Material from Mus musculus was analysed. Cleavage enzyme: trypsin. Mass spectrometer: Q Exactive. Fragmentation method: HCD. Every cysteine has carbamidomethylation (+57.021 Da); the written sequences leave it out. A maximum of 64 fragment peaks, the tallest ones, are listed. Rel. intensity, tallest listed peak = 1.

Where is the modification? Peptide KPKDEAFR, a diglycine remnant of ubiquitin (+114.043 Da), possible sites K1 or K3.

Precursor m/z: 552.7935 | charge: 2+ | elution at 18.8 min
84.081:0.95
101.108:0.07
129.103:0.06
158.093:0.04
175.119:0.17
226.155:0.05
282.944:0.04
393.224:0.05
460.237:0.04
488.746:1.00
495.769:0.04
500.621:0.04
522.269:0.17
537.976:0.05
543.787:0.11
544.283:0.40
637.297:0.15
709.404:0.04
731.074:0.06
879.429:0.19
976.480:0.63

The modification is located at K3, i.e. KPK(gg)DEAFR. Localization to K3 is in line with y7++ at 488.746, y6+ at 879.429 and y7+ at 976.480; localization to K1 is not.

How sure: 0.99
Fragment ions: 84.08 immonium K-NH3 | 101.11 a1+ | 158.09 y1-NH3+ | 175.12 y1+ | 226.16 b2+ | 393.22 y3+ | 488.75 y7++ | 522.27 y4+ | 543.79 precursor-H2O++ | 544.28 precursor-NH3++ | 637.30 y5+ | 879.43 y6+ | 976.48 y7+